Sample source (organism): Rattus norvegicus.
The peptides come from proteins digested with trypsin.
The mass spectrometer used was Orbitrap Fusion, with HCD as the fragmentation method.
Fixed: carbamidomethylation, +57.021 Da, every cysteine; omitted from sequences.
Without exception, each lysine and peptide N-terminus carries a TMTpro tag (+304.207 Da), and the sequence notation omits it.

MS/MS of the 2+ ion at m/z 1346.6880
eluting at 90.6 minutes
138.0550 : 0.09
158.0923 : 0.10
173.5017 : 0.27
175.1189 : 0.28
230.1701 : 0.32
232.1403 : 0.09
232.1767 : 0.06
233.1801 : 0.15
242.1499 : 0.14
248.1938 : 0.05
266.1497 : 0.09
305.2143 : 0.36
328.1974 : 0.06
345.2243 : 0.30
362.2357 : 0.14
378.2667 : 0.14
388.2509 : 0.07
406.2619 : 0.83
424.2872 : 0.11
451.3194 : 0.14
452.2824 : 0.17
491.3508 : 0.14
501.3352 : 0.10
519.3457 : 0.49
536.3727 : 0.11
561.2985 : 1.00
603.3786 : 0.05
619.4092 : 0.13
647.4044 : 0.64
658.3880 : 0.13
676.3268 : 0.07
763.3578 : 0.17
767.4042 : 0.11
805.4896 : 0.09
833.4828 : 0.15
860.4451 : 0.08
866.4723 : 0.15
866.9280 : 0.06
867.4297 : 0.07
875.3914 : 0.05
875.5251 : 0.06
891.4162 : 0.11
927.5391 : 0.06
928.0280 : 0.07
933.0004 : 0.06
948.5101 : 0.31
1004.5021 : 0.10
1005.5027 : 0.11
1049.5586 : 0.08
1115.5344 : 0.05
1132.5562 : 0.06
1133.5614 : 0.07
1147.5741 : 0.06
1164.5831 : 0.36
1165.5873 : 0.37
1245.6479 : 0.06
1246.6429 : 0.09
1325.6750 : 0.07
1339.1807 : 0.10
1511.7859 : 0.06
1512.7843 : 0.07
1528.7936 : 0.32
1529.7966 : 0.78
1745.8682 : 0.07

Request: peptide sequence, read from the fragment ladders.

Precursor m/z = 1346.6880, charge = 2+, neutral mass = 2691.361 Da.

We read the y series from the C-terminus, starting from water plus a proton (19.018):
y1 175.1189: +156.1011 = R
y2 232.1403: +57.0214 = G
y3 345.2243: +113.0840 = L/I
y5 561.2985: +216.0742 = a gap that may be D + T, or E + S (this step gives no order)
y6 676.3268: +115.0283 = D
y7 763.3578: +87.0310 = S
y8 891.4162: +128.0584 = Q
y9 1004.5021: +113.0859 = L/I
y10 1132.5562: +128.0541 = Q
y11 1245.6479: +113.0917 = L/I
y? 1528.7936: +283.1457 = a gap that may be P + W (this step gives no order)
Interval from the last y ion to the full peptide (MH+): 1163.58 = a gap, not read here

b series (read from the N-terminus; start 1.007, a proton):
b1 406.2619: +405.2546 = T with the terminal +304.21
b2 519.3457: +113.0838 = L/I
b3 647.4044: +128.0587 = Q
b4 833.4828: +186.0784 = W
b5 948.5101: +115.0273 = D
b6 1049.5586: +101.0485 = T
b7 1164.5831: +115.0245 = D

That gives TLQWDTD<283.1457>LQLQSD<216.0742>LGR; these steps do not settle the rest. L = Leu or Ile.

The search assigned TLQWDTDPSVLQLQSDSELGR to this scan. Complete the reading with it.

The gap of 283.1457 is PSV, calculated 283.153.
The gap of 216.0742 is SE, calculated 216.075.
The whole peptide comes to 2691.368 Da, against 2691.361 measured.

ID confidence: confident
Marked peaks:
y1-NH3: 158.0923
y1: 175.1189
y2: 232.1403
internal LQ: 242.1499
tag ion: 305.2143
y3-NH3: 328.1974
y3: 345.2243
a1: 378.2667
b1: 406.2619
a2: 491.3508
b2-H2O: 501.3352
b2: 519.3457
y5: 561.2985
a3: 619.4092
b3: 647.4044
y6: 676.3268
y7: 763.3578
a4: 805.4896
b4: 833.4828
y8: 891.4162
b5: 948.5101
y9: 1004.5021
y9 isotope: 1005.5027
b6: 1049.5586
y10-NH3: 1115.5344
y10: 1132.5562
y10 isotope: 1133.5614
b7: 1164.5831
b7 isotope: 1165.5873
y11: 1245.6479
y14: 1528.7936